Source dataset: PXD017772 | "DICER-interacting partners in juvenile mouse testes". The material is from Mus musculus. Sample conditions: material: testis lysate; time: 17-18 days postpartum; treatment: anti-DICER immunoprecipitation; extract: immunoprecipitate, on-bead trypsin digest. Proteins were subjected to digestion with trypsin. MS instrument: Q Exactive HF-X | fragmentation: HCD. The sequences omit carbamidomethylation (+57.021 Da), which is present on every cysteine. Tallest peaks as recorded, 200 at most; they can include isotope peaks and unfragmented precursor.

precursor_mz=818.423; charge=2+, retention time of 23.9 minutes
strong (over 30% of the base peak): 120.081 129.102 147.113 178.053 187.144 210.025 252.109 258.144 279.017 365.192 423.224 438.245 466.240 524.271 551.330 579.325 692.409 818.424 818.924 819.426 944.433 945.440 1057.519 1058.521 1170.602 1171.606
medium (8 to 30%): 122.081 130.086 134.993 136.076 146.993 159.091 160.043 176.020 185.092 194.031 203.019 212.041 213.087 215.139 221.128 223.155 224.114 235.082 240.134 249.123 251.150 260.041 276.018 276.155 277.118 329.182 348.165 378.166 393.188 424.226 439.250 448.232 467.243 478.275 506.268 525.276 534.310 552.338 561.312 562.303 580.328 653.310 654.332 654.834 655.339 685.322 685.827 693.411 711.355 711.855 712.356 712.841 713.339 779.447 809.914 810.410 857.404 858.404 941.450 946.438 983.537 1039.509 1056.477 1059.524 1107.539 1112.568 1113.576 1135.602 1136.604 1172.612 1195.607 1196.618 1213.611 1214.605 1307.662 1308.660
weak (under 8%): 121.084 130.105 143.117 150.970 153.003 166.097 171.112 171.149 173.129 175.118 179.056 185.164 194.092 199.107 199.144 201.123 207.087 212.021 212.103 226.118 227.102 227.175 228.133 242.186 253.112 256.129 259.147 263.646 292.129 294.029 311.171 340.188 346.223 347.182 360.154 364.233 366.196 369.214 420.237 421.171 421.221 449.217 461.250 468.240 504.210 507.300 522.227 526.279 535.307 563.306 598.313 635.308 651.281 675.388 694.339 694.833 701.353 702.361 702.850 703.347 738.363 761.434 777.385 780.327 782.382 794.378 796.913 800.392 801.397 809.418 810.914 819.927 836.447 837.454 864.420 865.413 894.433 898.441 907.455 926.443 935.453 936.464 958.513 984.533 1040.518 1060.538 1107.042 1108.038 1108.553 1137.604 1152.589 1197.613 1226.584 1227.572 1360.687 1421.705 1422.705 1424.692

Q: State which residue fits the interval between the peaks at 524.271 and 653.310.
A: For a gap of 129.039, the match is glutamate (E), with residue mass 129.043.

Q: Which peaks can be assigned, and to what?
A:
  147.113 y1 +K
  276.155 y2 +E
  423.224 y3 +F
  524.271 y4 +T
  653.310 y5 +E
  857.404 y7 +GF
  944.433 y8 +S
  1057.519 y9 +I
  1170.602 y10 +L
  1307.662 y11 +H
  654.332 y11^2
  1421.705 y12 +N
  711.355 y12^2
  215.139 b2 +TL
  329.182 b3 +N
  466.240 b4 +H
  579.325 b5 +L
  692.409 b6 +I
  779.447 b7 +S
  983.537 b9 +GF
  1112.568 b10 +E
  1213.611 b11 +T
  1360.687 b12 +F
  129.102 y1-H2O
  130.086 y1-NH3
  258.144 y2-H2O
  635.308 y5-H2O
  1039.509 y9-H2O
  1152.589 y10-H2O
  702.850 y12-NH3^2
  311.171 b3-H2O
  448.232 b4-H2O
  449.217 b4-NH3
  561.312 b5-H2O
  562.303 b5-NH3
  675.388 b6-NH3
  761.434 b7-H2O
  1195.607 b11-H2O
  598.313 b11-H2O^2
  187.144 a2
  438.245 a4
  551.330 a5
  809.418 p-H2O^2
  809.914 p-NH3^2
  818.424 p^2
  173.129 internal IS-CO
  201.123 internal IS
  221.128 internal TF-CO
  223.155 internal HL-CO
  224.114 internal NH-CO
  227.175 internal LI
  228.133 internal LN
  249.123 internal TF
  251.150 internal HL
  252.109 internal NH
  277.118 internal FE
  292.129 internal SGF
  360.154 internal FET-H2O
  364.233 internal HLI
  365.192 internal LNH
  378.166 internal FET
  421.171 internal SGFE
  478.275 internal LNHL
  120.081 immonium F
  121.084 immonium F iso1
  130.105 y1-H2O iso1
  253.112 internal NH iso1
  259.147 y2-H2O iso1
  366.196 internal LNH iso1
  424.226 y3 iso1
  439.250 a4 iso1
  467.243 b4 iso1
  525.276 y4 iso1
  526.279 y4 iso2
  552.338 a5 iso1
  563.306 b5-NH3 iso1
  580.328 b5 iso1
  654.834 y11^2 iso1
  655.339 y11^2 iso2
  693.411 b6 iso1
  703.347 y12-NH3^2 iso1
  711.855 y12^2 iso1
  712.356 y12^2 iso2
  810.410 p-NH3^2 iso1
  810.914 p-NH3^2 iso2
  818.924 p^2 iso1
  819.426 p^2 iso2
  819.927 p^2 iso3
  858.404 y7 iso1
  945.440 y8 iso1
  946.438 y8 iso2
  984.533 b9 iso1
  1040.518 y9-H2O iso1
  1058.521 y9 iso1
  1059.524 y9 iso2
  1113.576 b10 iso1
  1171.606 y10 iso1
  1172.612 y10 iso2
  1196.618 b11-H2O iso1
  1197.613 b11-H2O iso2
  1214.605 b11 iso1
  1308.660 y11 iso1
  1422.705 y12 iso1

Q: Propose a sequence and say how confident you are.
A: TLNHLISGFETFEK 0.99

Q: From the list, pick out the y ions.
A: y1, y2, y3, y4, y5, y7, y8, y9, y10, y11 and y12.